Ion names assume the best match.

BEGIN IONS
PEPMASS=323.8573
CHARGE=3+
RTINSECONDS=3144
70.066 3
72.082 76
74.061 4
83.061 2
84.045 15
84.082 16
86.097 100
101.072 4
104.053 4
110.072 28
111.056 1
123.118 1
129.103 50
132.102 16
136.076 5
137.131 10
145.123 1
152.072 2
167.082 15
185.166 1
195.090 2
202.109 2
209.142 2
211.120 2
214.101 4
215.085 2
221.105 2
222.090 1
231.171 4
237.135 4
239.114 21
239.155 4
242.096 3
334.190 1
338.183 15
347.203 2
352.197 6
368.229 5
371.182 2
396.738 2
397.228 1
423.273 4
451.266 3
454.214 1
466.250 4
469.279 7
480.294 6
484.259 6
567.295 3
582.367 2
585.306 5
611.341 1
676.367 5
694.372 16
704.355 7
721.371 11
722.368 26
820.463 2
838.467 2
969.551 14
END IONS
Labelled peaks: imm(L/I) (86.097), imm(V) (72.082), imm(H) (110.072), b6-NH3 (722.368), int. TH (239.114), imm(K-NH3) (84.082), y1 (132.102), imm(Q-NH3) (84.045), int. THV (338.183), y4 (469.279), b4-NH3 (484.259), int. KLTH (480.294), int. LTH (352.197), b5-NH3 (585.306), y3 (368.229), y2 (231.171), int. HV (237.135), a1 (101.072), imm(M) (104.053), imm(T) (74.061), b2-H2O (242.096), y4-H2O (451.266), b7 (838.467), int. HV-CO (209.142), y5 (582.367), int. TH-CO (211.120), b3-NH3 (371.182), b7-H2O (820.463), int. TH-H2O (221.105), int. LTH-H2O (334.190)
Possible identities:
1. QMKLTHVI: 0.99
Modifications: none
Formula: C43H76N12O11S
Precursor mass error: +2.4 ppm
Matched intensity: 68%
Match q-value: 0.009
Source protein: E3 ubiquitin-protein ligase UBR2 (UBR2, Q8IWV8)
Protein positions: 541-548
Stretches of unproven order: Q1-K3

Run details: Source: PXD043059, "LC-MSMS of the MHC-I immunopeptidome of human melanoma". The sample originates from Homo sapiens. Conditions of this sample: extract: MHC class I immunoprecipitated peptides. Digestion: none; peptides measured without protease treatment. The instrument was orbitrap.